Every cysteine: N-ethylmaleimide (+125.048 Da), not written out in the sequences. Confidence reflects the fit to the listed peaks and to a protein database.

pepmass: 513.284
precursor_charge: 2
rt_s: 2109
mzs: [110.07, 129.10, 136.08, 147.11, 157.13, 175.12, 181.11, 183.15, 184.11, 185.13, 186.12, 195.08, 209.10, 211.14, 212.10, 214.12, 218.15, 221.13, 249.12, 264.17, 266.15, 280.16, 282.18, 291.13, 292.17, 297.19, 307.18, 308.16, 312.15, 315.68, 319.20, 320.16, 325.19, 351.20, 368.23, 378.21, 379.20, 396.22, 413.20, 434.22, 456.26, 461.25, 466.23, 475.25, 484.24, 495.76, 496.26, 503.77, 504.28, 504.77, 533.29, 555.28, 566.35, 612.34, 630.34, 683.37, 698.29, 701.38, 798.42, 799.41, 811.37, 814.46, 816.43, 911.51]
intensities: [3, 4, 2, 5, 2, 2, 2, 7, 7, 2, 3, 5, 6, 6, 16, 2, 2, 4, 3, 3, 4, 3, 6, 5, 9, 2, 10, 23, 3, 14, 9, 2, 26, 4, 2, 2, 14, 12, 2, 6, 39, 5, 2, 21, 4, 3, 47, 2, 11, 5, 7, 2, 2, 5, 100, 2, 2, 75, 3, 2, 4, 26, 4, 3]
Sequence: NPLAPVDTAK
Estimated confidence: 0.99
Mods: none
Molecular formula: C45H76N12O15
Calculated mass: 1024.5553 Da
Share of listed intensity explained: 75%
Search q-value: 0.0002
Measured neutral mass: 1024.553 Da
Order not shown by the fragments: none
Explained peaks:
147.11	y1
218.15	y2
319.20	y3
434.22	y4
533.29	y5
630.34	y6
315.68	y6(2+)
701.38	y7
351.20	y7(2+)
814.46	y8
456.26	y9(2+)
212.10	b2
325.19	b3
396.22	b4
129.10	y1-H2O
612.34	y6-H2O
683.37	y7-H2O
195.08	b2-NH3
307.18	b3-H2O
308.16	b3-NH3
378.21	b4-H2O
379.20	b4-NH3
184.11	a2
297.19	a3
368.23	a4
504.28	parent-H2O(2+)
504.77	parent-NH3(2+)
157.13	internal LA-CO
183.15	internal PL-CO
185.13	internal LA
211.14	internal PL
282.18	internal PLA
312.15	internal PVD
413.20	internal PVDT
484.24	internal PVDTA

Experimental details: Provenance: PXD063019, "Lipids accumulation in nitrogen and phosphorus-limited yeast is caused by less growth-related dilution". The study covers Yarrowia lipolytica and Rhodotorula toruloides. The sample: strain: IFO0880; material: cells; method: label-free data-dependent acquisition, Orbitrap Fusion Lumos. The sample was digested using trypsin. Note that fragmentation was by HCD.